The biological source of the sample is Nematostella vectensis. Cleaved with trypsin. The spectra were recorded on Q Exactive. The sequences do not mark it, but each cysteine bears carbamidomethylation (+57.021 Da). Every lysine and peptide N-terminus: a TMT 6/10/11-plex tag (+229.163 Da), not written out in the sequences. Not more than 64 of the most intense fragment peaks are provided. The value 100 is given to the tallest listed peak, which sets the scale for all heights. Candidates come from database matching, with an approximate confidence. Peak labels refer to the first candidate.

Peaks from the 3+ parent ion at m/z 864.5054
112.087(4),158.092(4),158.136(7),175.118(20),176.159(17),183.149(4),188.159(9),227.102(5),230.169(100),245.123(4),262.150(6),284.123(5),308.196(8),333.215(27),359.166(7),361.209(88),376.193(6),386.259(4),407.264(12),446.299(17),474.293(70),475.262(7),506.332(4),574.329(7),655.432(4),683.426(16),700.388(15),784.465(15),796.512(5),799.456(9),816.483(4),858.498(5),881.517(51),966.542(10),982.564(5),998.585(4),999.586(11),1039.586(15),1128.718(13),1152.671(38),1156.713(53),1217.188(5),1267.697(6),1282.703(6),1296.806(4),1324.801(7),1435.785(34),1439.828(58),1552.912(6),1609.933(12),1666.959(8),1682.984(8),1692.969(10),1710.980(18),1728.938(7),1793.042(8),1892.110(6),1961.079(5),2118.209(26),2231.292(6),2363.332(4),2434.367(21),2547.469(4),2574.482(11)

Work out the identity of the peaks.
175.118 = y1 +R | 262.150 = y2 +S | 376.193 = y3 +N | 475.262 = y4 +V | 574.329 = y5 +V | 784.465 = y7 +PI | 881.517 = y8 +P | 982.564 = y9 +T | 1039.586 = y10 +G | 1152.671 = y11 +L | 1267.697 = y12 +D | 1435.785 = y14 +PA | 1793.042 = y15 +K | 1892.110 = y16 +V | 2118.209 = y18 +PE | 2231.292 = y19 +L | 361.209 = b1 +M | 474.293 = b2 +L | 700.388 = b4 +PE | 799.456 = b5 +V | 1156.713 = b6 +K | 1324.801 = b8 +PA | 1439.828 = b9 +D | 1552.912 = b10 +L | 1609.933 = b11 +G | 1710.980 = b12 +T | 158.092 = y1-NH3 | 245.123 = y2-NH3 | 359.166 = y3-NH3 | 1692.969 = b12-H2O | 333.215 = a1 | 446.299 = a2 | 1128.718 = a6 | 1296.806 = a8 | 1682.984 = a12 | 858.498 = parent-H2O³⁺ | 227.102 = internal PE | 284.123 = internal PAD | 308.196 = internal PPI | 407.264 = internal PPIV | 506.332 = internal PPIVV | 683.426 = internal PEVK | 112.087 = imm(R-NH3) | 230.169 = tag ion

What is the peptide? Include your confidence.
MLPEVKPADLGTPPIVVNSR
How sure: confident, 99%